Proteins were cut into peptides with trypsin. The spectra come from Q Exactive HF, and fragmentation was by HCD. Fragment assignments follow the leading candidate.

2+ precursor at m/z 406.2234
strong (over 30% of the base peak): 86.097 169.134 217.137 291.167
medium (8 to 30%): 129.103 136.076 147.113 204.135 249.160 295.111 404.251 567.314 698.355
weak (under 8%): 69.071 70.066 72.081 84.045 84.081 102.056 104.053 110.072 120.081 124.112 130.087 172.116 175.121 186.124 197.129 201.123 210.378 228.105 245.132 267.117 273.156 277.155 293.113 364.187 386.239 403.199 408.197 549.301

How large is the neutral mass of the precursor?
810.432 Da, found by subtracting 1.00728 from the m/z and multiplying the difference by 2.

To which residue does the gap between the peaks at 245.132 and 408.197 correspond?
Peak-to-peak difference 163.065; matches tyrosine (Y), residue mass 163.063.

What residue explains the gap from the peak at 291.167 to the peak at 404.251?
The residue matching the gap of 113.084 is leucine or isoleucine (L/I), residue mass 113.084.

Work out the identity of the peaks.
- 84.081: K-NH3 immonium
- 86.097: L/I immonium
- 104.053: M immonium
- 129.103: y1-H2O
- 130.087: y1-NH3
- 136.076: Y immonium
- 147.113: y1
- 186.124: y2-H2O
- 201.123: int LS
- 204.135: y2
- 217.137: a2
- 245.132: b2
- 249.160: int YL-CO
- 267.117: int MY-CO
- 273.156: y3-H2O
- 277.155: int YL
- 291.167: y3
- 295.111: int MY
- 364.187: int YLS
- 386.239: y4-H2O
- 404.251: y4
- 408.197: b3
- 549.301: y5-H2O
- 567.314: y5
- 698.355: y6

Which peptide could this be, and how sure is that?
IMYLSGK - 99%

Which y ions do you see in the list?
y1, y2, y3, y4, y5 and y6.

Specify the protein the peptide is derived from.
Alpha-1-antichymotrypsin isoform X1 (SERPINA3, A0A384CNB1, Ursus maritimus), residues 449 to 455.